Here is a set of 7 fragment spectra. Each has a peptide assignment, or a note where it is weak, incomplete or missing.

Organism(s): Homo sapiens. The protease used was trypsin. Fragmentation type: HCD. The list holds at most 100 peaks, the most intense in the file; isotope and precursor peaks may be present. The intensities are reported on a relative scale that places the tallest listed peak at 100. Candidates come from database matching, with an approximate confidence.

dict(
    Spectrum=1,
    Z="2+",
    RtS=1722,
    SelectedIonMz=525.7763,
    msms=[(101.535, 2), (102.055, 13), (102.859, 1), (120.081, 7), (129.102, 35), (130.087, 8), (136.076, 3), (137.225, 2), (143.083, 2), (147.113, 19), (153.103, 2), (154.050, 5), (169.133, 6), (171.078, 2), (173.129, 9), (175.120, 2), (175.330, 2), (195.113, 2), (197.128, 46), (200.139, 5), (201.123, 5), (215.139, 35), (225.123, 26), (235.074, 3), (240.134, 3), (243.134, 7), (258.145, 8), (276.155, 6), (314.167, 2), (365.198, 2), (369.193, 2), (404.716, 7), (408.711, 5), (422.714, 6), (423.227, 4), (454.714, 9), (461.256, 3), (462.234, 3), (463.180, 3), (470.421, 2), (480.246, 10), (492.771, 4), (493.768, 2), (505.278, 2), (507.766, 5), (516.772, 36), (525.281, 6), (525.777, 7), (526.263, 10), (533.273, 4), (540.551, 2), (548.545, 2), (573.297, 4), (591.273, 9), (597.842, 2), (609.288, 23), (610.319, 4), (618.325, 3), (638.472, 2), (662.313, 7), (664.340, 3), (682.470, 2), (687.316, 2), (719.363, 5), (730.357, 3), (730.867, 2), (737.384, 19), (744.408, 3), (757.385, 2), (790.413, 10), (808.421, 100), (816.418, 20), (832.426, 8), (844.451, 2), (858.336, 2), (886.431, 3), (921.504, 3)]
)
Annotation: y1 = 147.113; y2 = 276.155; y3 = 423.227; y4 = 480.246; y5 = 609.288; y6 = 737.384; y6(2+) = 369.193; y7 = 808.421; y7(2+) = 404.716; y8 = 921.504; y8(2+) = 461.256; b2 = 243.134; y1-H2O = 129.102; y1-NH3 = 130.087; y2-H2O = 258.145; y4-H2O = 462.234; y5-H2O = 591.273; y7-H2O = 790.413; b2-H2O = 225.123; b6-H2O = 610.319; b7-H2O = 757.385; b8-H2O = 886.431; a1 = 102.055; a2 = 215.139; precursor-H2O(2+) = 516.772; precursor(2+) = 525.777; AK internal = 200.139; EGFE internal = 463.180; F immonium = 120.081
Putative peptide: [+42.0106]-SIAKEGFEK
Assignment confidence: 0.99
Backbone bonds with an ion: 8 of 8

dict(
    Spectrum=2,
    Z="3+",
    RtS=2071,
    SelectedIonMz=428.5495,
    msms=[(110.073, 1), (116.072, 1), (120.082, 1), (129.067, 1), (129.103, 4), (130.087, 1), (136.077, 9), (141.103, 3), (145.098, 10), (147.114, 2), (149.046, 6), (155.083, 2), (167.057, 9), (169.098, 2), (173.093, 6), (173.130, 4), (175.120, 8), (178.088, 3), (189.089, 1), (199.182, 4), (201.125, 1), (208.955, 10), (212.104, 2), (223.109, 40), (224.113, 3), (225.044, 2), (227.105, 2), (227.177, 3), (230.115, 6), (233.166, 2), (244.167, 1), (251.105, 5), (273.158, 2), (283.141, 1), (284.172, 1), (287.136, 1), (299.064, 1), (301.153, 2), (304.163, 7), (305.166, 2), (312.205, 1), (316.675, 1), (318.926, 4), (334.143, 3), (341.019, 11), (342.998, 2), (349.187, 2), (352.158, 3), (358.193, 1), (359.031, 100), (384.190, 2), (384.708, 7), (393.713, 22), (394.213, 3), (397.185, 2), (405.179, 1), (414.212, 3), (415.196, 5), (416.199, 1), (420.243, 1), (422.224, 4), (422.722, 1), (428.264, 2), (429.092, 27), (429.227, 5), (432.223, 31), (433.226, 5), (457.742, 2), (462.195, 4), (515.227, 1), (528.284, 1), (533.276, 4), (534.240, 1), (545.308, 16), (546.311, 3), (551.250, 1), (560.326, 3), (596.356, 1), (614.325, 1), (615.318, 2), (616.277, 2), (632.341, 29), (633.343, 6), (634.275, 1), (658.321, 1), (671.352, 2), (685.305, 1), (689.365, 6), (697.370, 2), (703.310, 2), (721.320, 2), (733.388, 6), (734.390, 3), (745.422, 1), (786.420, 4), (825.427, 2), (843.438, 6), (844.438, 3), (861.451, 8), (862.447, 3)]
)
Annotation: y1 = 175.120; y2 = 304.163; y3 = 432.223; y4 = 545.308; y4(2+) = 273.158; y5 = 632.341; y5(2+) = 316.675; y6 = 733.388; y8 = 861.451; b2 = 251.105; b6 = 551.250; y2-NH3 = 287.136; y3-H2O = 414.212; y3-NH3 = 415.196; y4-NH3 = 528.284; y5-H2O = 614.325; y5-NH3 = 615.318; y6-H2O(2+) = 358.193; y7-H2O = 786.420; y7-H2O(2+) = 393.713; y8-H2O = 843.438; y8-H2O(2+) = 422.224; y9-H2O(2+) = 457.742; b3-H2O = 334.143; b4-H2O = 405.179; b8-H2O = 721.320; a2 = 223.109; AG internal = 129.067; TA-CO internal = 145.098; TA-H2O internal = 155.083; TA internal = 173.093; SL-CO internal = 173.130; TS internal = 189.089; SL internal = 201.125; TAG-H2O internal = 212.104; TAG internal = 230.115; TAGA internal = 301.153; Y immonium = 136.077; a2+i = 224.113; y2+i = 305.166; y7-H2O(2+)+i = 394.213; y3-NH3+i = 416.199; y8-H2O(2+)+i = 422.722; y3+i = 433.226; y4+i = 546.311; y5+i = 633.343; y6+i = 734.390; y8-H2O+i = 844.438; y8+i = 862.447
Putative peptide: SYTAGATSLQER
Assignment confidence: 0.99
Backbone bonds with an ion: 8 of 11

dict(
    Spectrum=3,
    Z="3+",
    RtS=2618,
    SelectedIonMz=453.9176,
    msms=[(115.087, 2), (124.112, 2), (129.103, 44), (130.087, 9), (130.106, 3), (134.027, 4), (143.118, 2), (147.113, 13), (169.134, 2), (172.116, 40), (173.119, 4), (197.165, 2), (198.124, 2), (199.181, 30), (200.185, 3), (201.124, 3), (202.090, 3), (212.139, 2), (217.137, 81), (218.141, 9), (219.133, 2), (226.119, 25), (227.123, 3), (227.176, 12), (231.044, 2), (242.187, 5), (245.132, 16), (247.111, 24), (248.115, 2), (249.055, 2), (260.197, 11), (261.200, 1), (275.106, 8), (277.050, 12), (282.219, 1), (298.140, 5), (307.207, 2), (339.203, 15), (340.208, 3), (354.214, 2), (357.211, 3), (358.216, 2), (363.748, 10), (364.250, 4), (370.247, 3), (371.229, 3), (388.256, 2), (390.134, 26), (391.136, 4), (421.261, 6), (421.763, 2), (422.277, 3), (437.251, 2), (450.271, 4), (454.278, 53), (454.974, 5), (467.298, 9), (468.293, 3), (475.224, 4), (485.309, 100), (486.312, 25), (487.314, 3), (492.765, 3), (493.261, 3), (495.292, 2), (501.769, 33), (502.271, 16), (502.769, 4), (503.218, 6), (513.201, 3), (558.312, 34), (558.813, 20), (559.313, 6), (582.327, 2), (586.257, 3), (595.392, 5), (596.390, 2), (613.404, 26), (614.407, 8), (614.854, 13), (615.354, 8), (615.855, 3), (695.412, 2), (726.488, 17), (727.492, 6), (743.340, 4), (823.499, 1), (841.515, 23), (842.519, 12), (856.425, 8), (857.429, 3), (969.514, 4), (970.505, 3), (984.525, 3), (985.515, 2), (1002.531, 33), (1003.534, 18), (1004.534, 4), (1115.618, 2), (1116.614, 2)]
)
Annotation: y1 = 147.113; y2 = 260.197; y3 = 388.256; y4 = 485.309; y5 = 613.404; y5(2+) = 307.207; y6 = 726.488; y6(2+) = 363.748; y7 = 841.515; y7(2+) = 421.261; b2 = 245.132; y1-H2O = 129.103; y1-NH3 = 130.087; y2-H2O = 242.187; y3-H2O = 370.247; y3-NH3 = 371.229; y4-H2O = 467.298; y7-H2O = 823.499; y8-NH3 = 984.525; y8-NH3(2+) = 492.765; a2 = 217.137; PQ-CO internal = 198.124; LL-CO internal = 199.181; PQ internal = 226.119; LL internal = 227.176; PQI internal = 339.203; KPQ internal = 354.214; DIK internal = 357.211; y1-H2O+i = 130.106; LL-CO internal+i = 200.185; a2+i = 218.141; PQ internal+i = 227.123; y2+i = 261.200; PQI internal+i = 340.208; y6(2+)+i = 364.250; y7(2+)+i = 421.763; y4+i = 486.312; y4+2i = 487.314; y5+i = 614.407; y6+i = 727.492; y7+i = 842.519
Putative peptide: MLLC[+57.0215]DIKPQIK at M+1
Assignment confidence: 0.90
Backbone bonds with an ion: 8 of 10

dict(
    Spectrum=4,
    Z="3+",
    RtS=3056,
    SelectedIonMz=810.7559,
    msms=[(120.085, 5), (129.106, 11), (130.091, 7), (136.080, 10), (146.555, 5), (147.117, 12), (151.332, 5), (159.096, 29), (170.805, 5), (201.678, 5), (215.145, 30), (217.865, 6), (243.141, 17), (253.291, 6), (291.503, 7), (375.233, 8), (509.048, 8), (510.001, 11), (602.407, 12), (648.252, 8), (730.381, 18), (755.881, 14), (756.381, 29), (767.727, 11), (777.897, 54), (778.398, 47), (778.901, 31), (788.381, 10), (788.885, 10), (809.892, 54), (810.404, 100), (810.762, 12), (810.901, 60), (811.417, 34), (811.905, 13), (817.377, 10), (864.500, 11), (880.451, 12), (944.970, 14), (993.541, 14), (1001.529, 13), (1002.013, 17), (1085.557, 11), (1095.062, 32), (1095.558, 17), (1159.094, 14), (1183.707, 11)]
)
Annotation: y15(2+) = 880.451; y16(2+) = 944.970; y17(2+) = 1001.529; y19(2+) = 1159.094; y18-H2O(2+) = 1085.557
Putative peptide: IEWLESHQDADIEDFKAKKK
Assignment confidence: 0.60

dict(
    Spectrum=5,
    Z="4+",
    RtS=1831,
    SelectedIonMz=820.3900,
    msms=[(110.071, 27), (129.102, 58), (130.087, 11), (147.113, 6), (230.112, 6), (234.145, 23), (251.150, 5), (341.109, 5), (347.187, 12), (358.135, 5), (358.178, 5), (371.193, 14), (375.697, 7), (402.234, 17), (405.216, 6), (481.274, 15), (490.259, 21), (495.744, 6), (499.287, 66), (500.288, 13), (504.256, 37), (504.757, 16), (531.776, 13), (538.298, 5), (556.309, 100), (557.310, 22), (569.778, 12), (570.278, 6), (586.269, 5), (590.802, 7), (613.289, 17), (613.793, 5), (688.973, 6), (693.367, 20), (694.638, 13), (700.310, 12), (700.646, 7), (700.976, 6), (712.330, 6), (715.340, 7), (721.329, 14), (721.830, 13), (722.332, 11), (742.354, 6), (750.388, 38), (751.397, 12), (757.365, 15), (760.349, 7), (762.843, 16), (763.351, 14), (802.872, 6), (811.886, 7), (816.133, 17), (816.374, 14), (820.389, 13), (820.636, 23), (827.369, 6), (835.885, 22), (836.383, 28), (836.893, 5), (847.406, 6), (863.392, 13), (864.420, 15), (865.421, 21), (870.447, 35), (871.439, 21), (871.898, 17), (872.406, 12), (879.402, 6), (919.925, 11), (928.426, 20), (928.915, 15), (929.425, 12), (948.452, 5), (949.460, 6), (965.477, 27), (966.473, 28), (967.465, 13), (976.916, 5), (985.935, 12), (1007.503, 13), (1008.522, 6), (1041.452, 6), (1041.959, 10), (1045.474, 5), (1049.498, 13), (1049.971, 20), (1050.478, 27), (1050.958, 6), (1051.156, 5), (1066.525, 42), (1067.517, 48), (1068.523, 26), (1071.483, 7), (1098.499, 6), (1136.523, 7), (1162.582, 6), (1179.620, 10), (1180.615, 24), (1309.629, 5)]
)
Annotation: y1 = 147.113; y2 = 234.145; y4 = 402.234; y5 = 499.287; y6 = 556.309; y7 = 693.367; y7(2+) = 347.187; y8 = 750.388; y8(2+) = 375.697; y9 = 865.421; y10 = 966.473; y11 = 1067.517; y12 = 1180.615; y12(2+) = 590.802; y13 = 1309.629; y22(2+) = 1136.523; b3 = 405.216; b6 = 757.365; b7 = 870.447; b8 = 1007.503; b8(2+) = 504.256; b9(2+) = 569.778; b10(2+) = 613.289; b12(2+) = 721.329; b14(2+) = 835.885; b16(2+) = 928.426; b18(2+) = 1049.971; b18(3+) = 700.310; y1-H2O = 129.102; y1-NH3 = 130.087; y5-H2O = 481.274; y6-H2O = 538.298; y9-H2O = 847.406; y10-H2O = 948.452; y11-H2O = 1049.498; y12-H2O = 1162.582; y15-H2O(2+) = 760.349; b8-NH3(2+) = 495.744; b12-H2O(2+) = 712.330; b13-H2O(2+) = 762.843; b14-NH3(2+) = 827.369; b16-NH3(2+) = 919.925; b17-NH3(2+) = 976.916; b18-NH3(2+) = 1041.452; precursor-NH3(4+) = 816.133; precursor(4+) = 820.389; TQ internal = 230.112; HL internal = 251.150; NNE internal = 358.135; H immonium = 110.071; y5+i = 500.288; b8(2+)+i = 504.757; y6+i = 557.310; b9(2+)+i = 570.278; b10(2+)+i = 613.793; b18(3+)+i = 700.646; b18(3+)+2i = 700.976; b12(2+)+i = 721.830; b12(2+)+2i = 722.332; y8+i = 751.397; b13-H2O(2+)+i = 763.351; precursor(4+)+i = 820.636; b14(2+)+i = 836.383; y10-H2O+i = 949.460; b18-NH3(2+)+i = 1041.959; b18(2+)+i = 1050.478; y11+i = 1068.523
Putative peptide: KFEQSHLHMSSETQANNELTTN[+0.9840]GHGPPASK
Assignment confidence: 0.65
Could also be: KFEQSHLHMSSETQANNELTTNGHGPPASK at M+1 (prob. 0.15)
The extra dalton could be deamidation or an isotope peak.

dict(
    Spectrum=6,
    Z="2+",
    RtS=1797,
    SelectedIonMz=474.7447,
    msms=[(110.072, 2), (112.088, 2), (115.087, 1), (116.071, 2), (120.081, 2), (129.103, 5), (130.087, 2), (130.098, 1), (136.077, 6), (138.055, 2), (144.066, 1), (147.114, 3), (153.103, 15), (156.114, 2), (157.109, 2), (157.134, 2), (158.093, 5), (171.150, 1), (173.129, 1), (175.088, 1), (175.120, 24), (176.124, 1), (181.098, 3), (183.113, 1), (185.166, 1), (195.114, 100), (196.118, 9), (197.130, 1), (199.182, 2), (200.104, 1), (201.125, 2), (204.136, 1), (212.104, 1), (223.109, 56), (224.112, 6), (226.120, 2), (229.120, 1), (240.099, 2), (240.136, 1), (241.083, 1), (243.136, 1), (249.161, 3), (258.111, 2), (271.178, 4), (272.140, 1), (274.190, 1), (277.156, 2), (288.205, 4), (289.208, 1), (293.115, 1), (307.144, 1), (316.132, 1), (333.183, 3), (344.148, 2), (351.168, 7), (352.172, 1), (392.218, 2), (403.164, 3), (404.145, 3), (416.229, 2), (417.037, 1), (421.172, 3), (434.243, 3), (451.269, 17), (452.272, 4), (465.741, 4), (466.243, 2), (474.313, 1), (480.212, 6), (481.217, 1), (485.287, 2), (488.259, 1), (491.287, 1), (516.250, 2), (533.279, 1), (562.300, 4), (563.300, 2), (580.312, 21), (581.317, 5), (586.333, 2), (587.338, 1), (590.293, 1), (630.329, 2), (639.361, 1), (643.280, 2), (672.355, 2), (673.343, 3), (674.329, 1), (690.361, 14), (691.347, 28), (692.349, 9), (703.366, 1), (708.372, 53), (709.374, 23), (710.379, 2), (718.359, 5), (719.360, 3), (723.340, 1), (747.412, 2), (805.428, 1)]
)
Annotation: y1 = 175.120; y2 = 288.205; y3 = 451.269; y4 = 580.312; y5 = 708.372; y6 = 805.428; b1 = 144.066; y1-H2O = 157.109; y1-NH3 = 158.093; y2-NH3 = 271.178; y3-NH3 = 434.243; y4-H2O = 562.300; y5-H2O = 690.361; y5-NH3 = 691.347; b2-H2O = 223.109; b3-H2O = 351.168; b4-H2O = 480.212; b5-H2O = 643.280; a1 = 116.071; precursor-H2O(2+) = 465.741; PQ internal = 226.120; QE-H2O internal = 240.099; YL-CO internal = 249.161; QE internal = 258.111; YL internal = 277.156; EY internal = 293.115; QEY-H2O internal = 403.164; QEY internal = 421.172; R-NH3 immonium = 112.088; Y immonium = 136.077; y1+i = 176.124; b2-H2O+i = 224.112; y2+i = 289.208; b3-H2O+i = 352.172; y3+i = 452.272; precursor-H2O(2+)+i = 466.243; b4-H2O+i = 481.217; y4-H2O+i = 563.300; y4+i = 581.317; y5-NH3+i = 692.349; y5+i = 709.374; y5+2i = 710.379
Putative peptide: [+42.0106]-TPQEYLR
Assignment confidence: 0.99
Backbone bonds with an ion: 6 of 6

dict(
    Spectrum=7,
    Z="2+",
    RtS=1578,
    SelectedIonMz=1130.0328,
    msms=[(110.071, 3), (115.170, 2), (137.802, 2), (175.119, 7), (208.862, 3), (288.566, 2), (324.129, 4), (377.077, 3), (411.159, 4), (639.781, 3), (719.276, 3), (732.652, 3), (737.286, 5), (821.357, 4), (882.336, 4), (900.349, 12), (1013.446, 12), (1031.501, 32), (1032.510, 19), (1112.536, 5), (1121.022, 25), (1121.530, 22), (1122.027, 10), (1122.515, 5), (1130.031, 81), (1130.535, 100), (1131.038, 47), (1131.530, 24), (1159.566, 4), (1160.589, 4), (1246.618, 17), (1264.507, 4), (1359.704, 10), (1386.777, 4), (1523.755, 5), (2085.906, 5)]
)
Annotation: y1 = 175.119; y6 = 821.357; y8 = 1031.501; y10 = 1246.618; y11 = 1359.704; b3 = 324.129; b4 = 411.159; b6 = 737.286; b7 = 900.349; b8 = 1013.446; b6-H2O = 719.276; b7-H2O = 882.336; precursor-H2O(2+) = 1121.022; precursor(2+) = 1130.031; H immonium = 110.071; y8+i = 1032.510; precursor-H2O(2+)+i = 1121.530; precursor-H2O(2+)+2i = 1122.027; precursor(2+)+i = 1130.535; precursor(2+)+2i = 1131.038; precursor(2+)+3i = 1131.530
Putative peptide: EGHSYYYISKPIHQHEDR
Assignment confidence: 0.90
Backbone bonds with an ion: 8 of 17